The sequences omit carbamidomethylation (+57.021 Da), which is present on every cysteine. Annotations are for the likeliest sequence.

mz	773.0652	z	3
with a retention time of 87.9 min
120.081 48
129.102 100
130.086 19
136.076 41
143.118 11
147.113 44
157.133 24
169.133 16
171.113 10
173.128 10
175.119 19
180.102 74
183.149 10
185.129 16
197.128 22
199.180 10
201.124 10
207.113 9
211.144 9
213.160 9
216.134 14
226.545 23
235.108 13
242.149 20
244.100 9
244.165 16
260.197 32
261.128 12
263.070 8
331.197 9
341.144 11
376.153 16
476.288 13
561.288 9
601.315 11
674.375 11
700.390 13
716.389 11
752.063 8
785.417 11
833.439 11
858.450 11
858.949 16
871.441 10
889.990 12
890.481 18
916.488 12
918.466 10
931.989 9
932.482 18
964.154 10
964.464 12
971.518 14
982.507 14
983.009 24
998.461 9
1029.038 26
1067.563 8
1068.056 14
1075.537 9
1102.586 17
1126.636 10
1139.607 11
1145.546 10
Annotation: 120.081 is Imm-F; 129.102 is y(1)-H2O; 130.086 is y(1)-NH3; 136.076 is Imm-Y; 147.113 is y(1); 197.128 is b(2)-CH4SO; 260.197 is y(2); 261.128 is b(2); 376.153 is b(3); 561.288 is y(9)-H2O 2+; 833.439 is y(13) 2+; 889.990 is y(14) 2+; 971.518 is y(15) 2+; 1029.038 is y(16) 2+; 1139.607 is y(9)
Peptide candidates: {"LM[+15.9949]DYLEQRLPEYETFILK": "90%"}
Bond coverage: 7 of 17 | Protein match: NADH:ubiquinone oxidoreductase 49 kD subunit 7 (Ferpe_2011, H9UEW5) | Protein positions: 171-188 | Organism: Fervidobacterium pennivorans | Measured neutral mass: 2316.174 Da | Order taken from the database: L1-M2, E6-L9, P10-I16

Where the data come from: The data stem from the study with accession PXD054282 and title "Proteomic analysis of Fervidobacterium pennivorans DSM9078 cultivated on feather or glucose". Biological source: Fervidobacterium pennivorans DSM 9078. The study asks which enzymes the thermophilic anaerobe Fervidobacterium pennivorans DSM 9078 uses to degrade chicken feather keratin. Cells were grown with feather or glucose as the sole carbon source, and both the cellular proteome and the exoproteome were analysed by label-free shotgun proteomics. Sample conditions: strain: DSM 9078; genome: CP003260. Cleavage enzyme: trypsin. The instrument was Orbitrap Exploris 480.